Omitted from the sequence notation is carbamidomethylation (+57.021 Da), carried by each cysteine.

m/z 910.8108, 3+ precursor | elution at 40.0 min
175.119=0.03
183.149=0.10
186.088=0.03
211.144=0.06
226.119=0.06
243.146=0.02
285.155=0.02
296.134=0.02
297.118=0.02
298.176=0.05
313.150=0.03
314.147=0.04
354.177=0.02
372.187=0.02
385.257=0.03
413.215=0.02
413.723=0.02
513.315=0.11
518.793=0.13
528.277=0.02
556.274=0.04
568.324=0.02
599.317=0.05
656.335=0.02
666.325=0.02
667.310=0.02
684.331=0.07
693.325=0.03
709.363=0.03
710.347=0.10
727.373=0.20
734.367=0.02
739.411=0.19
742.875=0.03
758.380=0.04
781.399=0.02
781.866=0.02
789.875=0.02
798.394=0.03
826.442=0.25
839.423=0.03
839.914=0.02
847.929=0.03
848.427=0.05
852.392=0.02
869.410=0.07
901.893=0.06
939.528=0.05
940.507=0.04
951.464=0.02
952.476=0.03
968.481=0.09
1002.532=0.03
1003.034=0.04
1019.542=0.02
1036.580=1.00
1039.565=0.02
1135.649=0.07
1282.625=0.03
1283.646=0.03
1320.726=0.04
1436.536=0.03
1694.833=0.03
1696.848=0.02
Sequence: NKENLQPQSSGVQGQVPISPEPLQR
Match confidence: 0.99
Modifications: none
Calculated mass: 2729.4097 Da
Error: +0.3 ppm
Matched intensity: 79%
Cleavages seen: 14 of 24
Protein match: CUE domain-containing protein 2 (CUEDC2, Q9H467)
Location: 92-116
Protein's organism: Homo sapiens
Marked peaks: 175.119: y1, 513.315: y4, 739.411: y6, 826.442: y7, 413.723: y7^2, 939.528: y8, 1036.580: y9, 518.793: y9^2, 1135.649: y10, 568.324: y10^2, 1320.726: y12, 1002.532: y19^2, 243.146: b2, 372.187: b3, 599.317: b5, 727.373: b6, 952.476: b8, 734.367: b14^2, 798.394: b15^2, 1694.833: b16, 847.929: b16^2, 226.119: b2-17, 354.177: b3-18, 709.363: b6-18, 710.347: b6-17, 789.875: b15-17^2, 839.423: b16-17^2, 183.149: int PI-28, 186.088: int QG, 211.144: int PI, 285.155: int GVQ, 298.176: int PIS, 313.150: int PQS, 314.147: int QGQ, 413.215: int VQGQ, 556.274: int PQSSGV, 848.427: b16^2 iso1, 1003.034: y19^2 iso1

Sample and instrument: The sample comes from Homo sapiens. Peptides were produced with trypsin as the protease. The method of fragmentation was HCD.